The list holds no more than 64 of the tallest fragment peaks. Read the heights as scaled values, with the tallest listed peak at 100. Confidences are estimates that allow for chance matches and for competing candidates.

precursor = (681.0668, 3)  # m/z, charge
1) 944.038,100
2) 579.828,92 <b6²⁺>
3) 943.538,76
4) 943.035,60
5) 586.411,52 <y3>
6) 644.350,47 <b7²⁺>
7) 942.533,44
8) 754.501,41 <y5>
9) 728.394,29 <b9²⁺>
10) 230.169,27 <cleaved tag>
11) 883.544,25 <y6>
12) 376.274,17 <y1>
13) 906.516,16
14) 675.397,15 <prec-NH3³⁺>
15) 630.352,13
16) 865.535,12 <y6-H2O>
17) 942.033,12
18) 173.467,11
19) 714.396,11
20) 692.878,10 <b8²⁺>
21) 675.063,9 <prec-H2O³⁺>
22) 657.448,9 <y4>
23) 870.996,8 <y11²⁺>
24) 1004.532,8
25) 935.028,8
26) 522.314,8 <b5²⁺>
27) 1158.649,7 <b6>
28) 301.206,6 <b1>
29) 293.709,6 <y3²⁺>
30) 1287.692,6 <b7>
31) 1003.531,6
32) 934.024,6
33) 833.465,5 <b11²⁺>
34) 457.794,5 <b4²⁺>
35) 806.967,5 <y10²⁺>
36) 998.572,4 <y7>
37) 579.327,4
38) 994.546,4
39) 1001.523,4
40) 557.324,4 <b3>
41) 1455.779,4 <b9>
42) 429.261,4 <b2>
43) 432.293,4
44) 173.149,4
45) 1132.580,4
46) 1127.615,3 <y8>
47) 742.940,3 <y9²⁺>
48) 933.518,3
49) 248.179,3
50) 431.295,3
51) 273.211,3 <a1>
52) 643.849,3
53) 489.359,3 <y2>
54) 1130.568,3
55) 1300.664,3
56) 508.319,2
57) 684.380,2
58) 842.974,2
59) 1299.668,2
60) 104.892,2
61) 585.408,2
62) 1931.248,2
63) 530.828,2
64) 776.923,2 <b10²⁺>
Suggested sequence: [TMT6plex]-AQQK[TMT6plex]EDEPAPLK[TMT6plex] (firm, 99%)
Modifications: a TMT 6/10/11-plex tag on the N-terminus, a TMT 6/10/11-plex tag on K4 and a TMT 6/10/11-plex tag on K12 | Chemical formula: C82[13C]12H156N19[15N]3O27 | Precursor mass error: -1.9 ppm | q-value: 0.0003 | Measured neutral mass: 2040.179 Da

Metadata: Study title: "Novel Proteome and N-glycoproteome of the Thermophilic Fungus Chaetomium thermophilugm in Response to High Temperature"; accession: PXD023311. Origin (species): Thermochaetoides thermophila. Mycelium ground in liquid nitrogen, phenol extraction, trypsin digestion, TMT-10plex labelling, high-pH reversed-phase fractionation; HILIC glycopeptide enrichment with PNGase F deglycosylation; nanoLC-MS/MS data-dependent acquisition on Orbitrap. Recorded for this sample: strain: CGMCC 3.17990; material: mycelium; medium: CCM medium; time: 3 days growth; temperature: 30, 50 and 55 °C mixed in one TMT set; fraction: 11. The digest was prepared with trypsin. Spectra were acquired by HCD fragmentation; the instrument was Q Exactive Plus.